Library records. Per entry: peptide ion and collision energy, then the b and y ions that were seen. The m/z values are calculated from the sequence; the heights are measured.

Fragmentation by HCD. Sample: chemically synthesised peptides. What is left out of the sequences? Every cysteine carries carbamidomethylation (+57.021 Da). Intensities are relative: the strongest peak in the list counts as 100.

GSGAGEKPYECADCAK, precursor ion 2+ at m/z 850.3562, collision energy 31
145.061	1	b2
147.113	9	y1
202.082	2	b3
218.150	8	y2
273.119	5	b4
330.141	2	b5
378.181	19	y3
459.183	12	b6
493.208	10	y4
557.221	3	y9(2+)
564.245	6	y5
587.278	7	b7
621.268	12	y10(2+)
661.770	1	b13(2+)
685.789	2	y11(2+)
714.300	7	y12(2+)
724.275	13	y6
749.819	5	y13(2+)
778.329	11	y14(2+)
821.845	4	y15(2+)
847.394	4	b9
853.318	7	y7
976.437	6	b10
1016.381	6	y8
1113.434	100	y9
1136.468	1	b11
1207.505	3	b12
1241.529	14	y10
1322.532	10	b13
1370.572	3	y11
1427.593	5	y12
1553.599	3	b15

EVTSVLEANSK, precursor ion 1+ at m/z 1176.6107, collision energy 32
147.113	7	y1
229.118	21	b2
234.145	23	y2
330.166	14	b3
348.188	41	y3
417.198	33	b4
419.225	100	y4
516.266	33	b5
548.267	68	y5
629.350	32	b6
661.352	90	y6
758.393	16	b7
760.420	18	y7
829.430	8	b8
847.452	22	y8
948.500	25	y9
1030.505	5	b10

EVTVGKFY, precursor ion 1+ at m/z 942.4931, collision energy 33
182.081	4	y1
229.118	46	b2
329.150	43	y2
330.166	100	b3
429.234	12	b4
457.245	42	y3
486.256	15	b5
514.266	56	y4
613.334	15	y5
614.351	12	b6
714.382	17	y6
761.419	63	b7

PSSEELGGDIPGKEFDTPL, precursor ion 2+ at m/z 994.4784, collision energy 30
185.092	6	b2
229.155	100	y2
272.124	5	b3
330.202	18	y3
401.167	15	b4
530.209	31	b5
592.298	1	y5
616.314	3	y11(2+)
643.293	25	b6
698.833	4	b14(2+)
700.315	6	b7
721.340	2	y6
757.336	15	b8
772.367	2	b15(2+)
829.881	10	b16(2+)
849.435	3	y7
858.920	3	y16(2+)
872.363	53	b9
880.405	9	b17(2+)
902.436	1	y17(2+)
906.457	5	y8
928.931	2	b18(2+)
985.447	51	b10
1003.509	68	y9
1082.500	3	b11
1116.594	9	y10
1139.521	2	b12
1231.620	3	y11
1267.616	1	b13
1288.642	5	y12
1345.663	16	y13
1396.659	2	b14
1458.747	5	y14
1543.728	2	b15
1587.790	2	y15
1658.754	4	b16
1759.802	4	b17

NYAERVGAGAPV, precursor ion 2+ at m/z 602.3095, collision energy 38
215.139	100	y2
278.114	6	b2
349.151	4	b3
634.294	6	b5
726.426	3	y8
790.384	2	b7
855.468	7	y9
861.421	2	b8
918.443	16	b9
926.505	23	y10
989.480	23	b10
1089.569	1	y11

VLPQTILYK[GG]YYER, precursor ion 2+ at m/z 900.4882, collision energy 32
175.119	15	y1
213.160	9	b2
304.162	7	y2
467.225	12	y3
539.319	3	b5
574.790	4	y7(2+)
630.288	25	y4
745.886	3	y10(2+)
794.412	80	y11(2+)
850.954	5	y12(2+)
872.426	39	y5
1035.489	85	y6
1148.573	100	y7
1261.658	44	y8
1362.705	94	y9
1490.764	15	y10
1587.817	34	y11

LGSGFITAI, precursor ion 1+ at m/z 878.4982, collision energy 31
132.102	3	y1
171.113	3	b2
203.139	12	y2
258.145	4	b3
304.187	12	y3
315.166	15	b4
417.271	5	y4
462.235	100	b5
575.319	23	b6
676.366	15	b7
747.404	19	b8
765.414	2	y8

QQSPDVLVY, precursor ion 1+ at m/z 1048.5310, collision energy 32
182.081	14	y1
257.124	100	b2
281.150	21	y2
344.156	97	b3
556.236	24	b5
655.305	66	b6
705.382	38	y6
768.389	38	b7
867.457	28	b8

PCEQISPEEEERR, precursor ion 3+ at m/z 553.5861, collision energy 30
166.114	8	y2(2+)
175.119	7	y1
230.635	3	y3(2+)
258.091	19	b2
331.220	4	y2
359.678	4	y5(2+)
387.133	6	b3
472.725	7	y7(2+)
515.192	6	b4
516.241	20	y8(2+)
572.783	18	y9(2+)
636.813	26	y10(2+)
701.334	75	y11(2+)
718.348	3	y5
781.349	100	y12(2+)
944.443	1	y7
1031.475	1	y8

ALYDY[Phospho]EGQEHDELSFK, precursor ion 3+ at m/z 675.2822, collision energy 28
147.113	11	y1
185.128	29	b2
294.181	8	y2
381.213	10	y3
463.219	1	b4
494.297	5	y4
595.278	11	y10(2+)
623.340	5	y5
659.799	8	y11(2+)
738.367	9	y6
781.314	33	y12(2+)
838.827	65	y13(2+)
875.426	12	y7
920.359	100	y14(2+)
1004.468	6	y8
1189.548	10	y10
1318.591	3	y11

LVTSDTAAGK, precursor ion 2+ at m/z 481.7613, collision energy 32
147.113	3	y1
204.134	7	y2
213.160	28	b2
275.171	15	y3
314.207	2	b3
346.208	8	y4
375.685	2	y8(2+)
447.256	13	y5
562.283	12	y6
649.315	21	y7
750.363	100	y8
849.431	11	y9

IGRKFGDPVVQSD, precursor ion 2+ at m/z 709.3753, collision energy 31
134.045	16	y1
221.077	13	y2
327.214	3	b3
349.135	34	y3
387.716	5	b7(2+)
436.243	5	b8(2+)
448.204	13	y4
455.309	4	b4
485.777	56	b9(2+)
535.311	47	b10(2+)
599.341	57	b11(2+)
602.377	5	b5
642.857	20	b12(2+)
644.325	32	y6
652.833	2	y12(2+)
659.399	3	b6
774.426	100	b7
871.478	3	b8
970.547	42	b9
1069.615	52	b10
1197.674	6	b11